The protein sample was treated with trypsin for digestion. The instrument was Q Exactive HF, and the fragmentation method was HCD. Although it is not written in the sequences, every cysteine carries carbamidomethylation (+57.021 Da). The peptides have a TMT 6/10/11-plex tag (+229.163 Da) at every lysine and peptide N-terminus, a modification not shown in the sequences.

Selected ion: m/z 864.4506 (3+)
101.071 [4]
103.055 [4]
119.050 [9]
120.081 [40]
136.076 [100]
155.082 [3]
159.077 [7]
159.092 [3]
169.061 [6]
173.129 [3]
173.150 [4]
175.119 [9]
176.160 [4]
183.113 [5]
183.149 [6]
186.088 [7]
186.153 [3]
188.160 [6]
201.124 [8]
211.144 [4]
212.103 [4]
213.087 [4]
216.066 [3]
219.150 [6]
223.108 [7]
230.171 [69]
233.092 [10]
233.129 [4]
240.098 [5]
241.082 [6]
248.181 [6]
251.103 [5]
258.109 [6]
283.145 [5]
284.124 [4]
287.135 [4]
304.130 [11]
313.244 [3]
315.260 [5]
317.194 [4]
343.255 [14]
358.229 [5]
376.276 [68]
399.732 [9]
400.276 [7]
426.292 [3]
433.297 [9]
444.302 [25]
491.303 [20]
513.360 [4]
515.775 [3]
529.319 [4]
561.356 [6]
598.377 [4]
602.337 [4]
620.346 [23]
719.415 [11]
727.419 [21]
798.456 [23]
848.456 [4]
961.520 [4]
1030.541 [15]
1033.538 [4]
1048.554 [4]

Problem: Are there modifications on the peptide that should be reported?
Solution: None.

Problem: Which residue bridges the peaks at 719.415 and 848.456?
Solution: The spacing of 129.041 matches glutamate (E), whose residue mass is 129.043.

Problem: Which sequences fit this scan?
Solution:
- LTPGEAYSYFVTGQEVEDK (0.99)

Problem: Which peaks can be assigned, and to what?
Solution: 376.276 is y1 +K, 491.303 is y2 +D, 620.346 is y3 +E, 719.415 is y4 +V, 848.456 is y5 +E, 1033.538 is y7 +GQ, 343.255 is b1 +L, 444.302 is b2 +T, 598.377 is b4 +PG, 727.419 is b5 +E, 798.456 is b6 +A, 961.520 is b7 +Y, 1048.554 is b8 +S, 602.337 is y3-H2O, 426.292 is b2-H2O, 1030.541 is b8-H2O, 315.260 is a1, 513.360 is a3, 155.082 is internal PG, 159.077 is internal TG, 173.129 is internal VT-CO, 183.113 is internal VT-H2O, 186.088 is internal GQ, 201.124 is internal VT, 223.108 is internal YS-CO, 233.092 is internal YS-H2O, 240.098 is internal QE-H2O, 251.103 is internal YS, 258.109 is internal QE, 284.124 is internal PGE, 287.135 is internal TGQ, 101.071 is immonium Q, 120.081 is immonium F, 136.076 is immonium Y, 230.171 is whole tag

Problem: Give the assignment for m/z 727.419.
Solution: The peak at m/z 727.419 is assigned to b5, which represents the first 5 residues (LTPGE), charge 1+.

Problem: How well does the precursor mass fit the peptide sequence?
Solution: That is an error of +3.5 ppm, since the calculated m/z is 864.4476.

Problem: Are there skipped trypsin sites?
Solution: There are none.

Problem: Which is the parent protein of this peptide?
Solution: Uncharacterized protein (EHUX00137_LOCUS19320, A0A6V2RK67), residues 130 to 148 (shared; other genes: 1).